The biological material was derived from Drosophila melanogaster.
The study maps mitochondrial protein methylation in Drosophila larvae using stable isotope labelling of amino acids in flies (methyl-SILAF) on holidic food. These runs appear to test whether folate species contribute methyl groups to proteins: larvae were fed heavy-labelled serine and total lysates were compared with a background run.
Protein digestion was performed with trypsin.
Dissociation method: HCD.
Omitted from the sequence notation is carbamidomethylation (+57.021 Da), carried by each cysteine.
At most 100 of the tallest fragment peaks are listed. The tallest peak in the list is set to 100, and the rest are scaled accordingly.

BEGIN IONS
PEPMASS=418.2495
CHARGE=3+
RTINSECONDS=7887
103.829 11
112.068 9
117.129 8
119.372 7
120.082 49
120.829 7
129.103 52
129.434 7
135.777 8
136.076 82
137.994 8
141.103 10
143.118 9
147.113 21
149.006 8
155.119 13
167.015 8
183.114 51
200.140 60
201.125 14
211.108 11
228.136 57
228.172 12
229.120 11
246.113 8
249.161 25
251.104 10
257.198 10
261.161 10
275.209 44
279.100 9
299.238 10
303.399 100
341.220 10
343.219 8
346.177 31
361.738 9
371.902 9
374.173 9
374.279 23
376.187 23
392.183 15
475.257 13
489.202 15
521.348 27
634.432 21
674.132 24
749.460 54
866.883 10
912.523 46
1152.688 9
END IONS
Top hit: LNLYDLFVKK, probability 0.99
PTMs: none
Calculated monoisotopic mass: 1251.7227 Da
Precursor mass error: +3.2 ppm
Bond coverage: 8 of 9
Neutral mass: 1251.727 Da
Cleavage: one end was not made by the enzyme
Peak annotations: 147.113 [y1], 275.209 [y2], 374.279 [y3], 521.348 [y4], 634.432 [y5], 749.460 [y6], 912.523 [y7], 228.136 [b2], 341.220 [b3], 129.103 [y1-H2O], 257.198 [y2-H2O], 211.108 [b2-NH3], 200.140 [a2], 201.125 [int DL-CO], 228.172 [int VK], 229.120 [int DL], 251.104 [int YD-CO], 261.161 [int LF], 279.100 [int YD], 376.187 [int DLF], 392.183 [int LYD], 475.257 [int DLFV], 120.082 [imm F], 136.076 [imm Y]